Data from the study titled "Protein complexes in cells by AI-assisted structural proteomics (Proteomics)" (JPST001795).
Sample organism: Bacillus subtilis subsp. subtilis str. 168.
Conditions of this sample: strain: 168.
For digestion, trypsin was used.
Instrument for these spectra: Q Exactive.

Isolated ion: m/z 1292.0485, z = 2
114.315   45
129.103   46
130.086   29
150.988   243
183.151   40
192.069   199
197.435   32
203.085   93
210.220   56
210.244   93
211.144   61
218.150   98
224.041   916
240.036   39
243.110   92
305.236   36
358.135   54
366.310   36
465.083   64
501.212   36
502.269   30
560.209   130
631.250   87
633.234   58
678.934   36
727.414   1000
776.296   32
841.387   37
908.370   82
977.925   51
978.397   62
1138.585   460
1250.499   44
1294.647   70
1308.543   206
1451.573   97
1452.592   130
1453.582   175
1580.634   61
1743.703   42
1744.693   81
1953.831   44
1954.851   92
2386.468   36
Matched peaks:
ion	m/z
y2	218.150
y9	978.397
y13	1250.499
y16	1451.573
b2	203.085
b5	560.209
b6	631.250
b8	841.387
y1-H2O	129.103
y1-NH3	130.086
Peptide: AMNQDAPIYQGSGGGSAASNDDEEAK
Match probability: 90%
Mods: none; Monoisotopic mass: 2582.0827 Da; Bonds covered: 8 of 25; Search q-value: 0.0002; Species: Bacillus subtilis; Precursor neutral mass: 2582.082 Da